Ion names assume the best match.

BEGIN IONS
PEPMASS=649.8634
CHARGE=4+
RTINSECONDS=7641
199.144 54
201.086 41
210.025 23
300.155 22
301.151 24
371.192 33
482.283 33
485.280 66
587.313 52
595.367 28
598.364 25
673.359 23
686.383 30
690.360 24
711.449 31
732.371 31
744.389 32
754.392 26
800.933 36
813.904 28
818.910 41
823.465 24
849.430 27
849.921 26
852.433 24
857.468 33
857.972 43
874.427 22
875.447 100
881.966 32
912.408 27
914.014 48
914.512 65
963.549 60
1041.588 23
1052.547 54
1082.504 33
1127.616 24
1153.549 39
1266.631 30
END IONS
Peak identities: {"482.283": "y4", "595.367": "y5 +L", "1052.547": "y10", "744.389": "y14^2", "800.933": "y15^2 +L", "857.468": "y16^2 +L", "914.014": "y17^2 +L", "963.549": "y18^2 +V", "1041.588": "y20^2 +GV", "300.155": "b3 +VAE", "371.192": "b4 +A", "301.151": "internal GSGV", "857.972": "y16^2 13C", "914.512": "y17^2 13C"}
Match: VAEAGSGVVLLLGHQIGGDDLLAHVR
Estimated confidence: 0.90
Modified residues: none; Chemical formula: C114H190N34O35; Calculated mass: 2595.4133 Da; Mass error: +4.3 ppm; Matched intensity: 37%; Backbone bonds with an ion: 11 of 25; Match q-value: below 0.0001; Protein match: 3,4-dihydroxy-2-butanone 4-phosphate synthase (ribB, Q9HWX4); Stretches of unproven order: V1-E3, G5-S6, G7-V8, G13-I16, G17-L21, A23-R26

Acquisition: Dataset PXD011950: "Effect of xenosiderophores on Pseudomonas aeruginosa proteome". The origin of the sample is Pseudomonas aeruginosa PAO1. Cells lysed by sonication; protein precipitated with ammonium acetate in methanol, reduced, alkylated and digested with trypsin; nanoLC-MS/MS on an EASY-nLC 1000 with a Q Exactive Plus, label-free shotgun proteomics. Recorded for this sample: strain: PAO1; material: cell lysate; medium: iron-starvation medium. Peptides were generated by digestion with trypsin.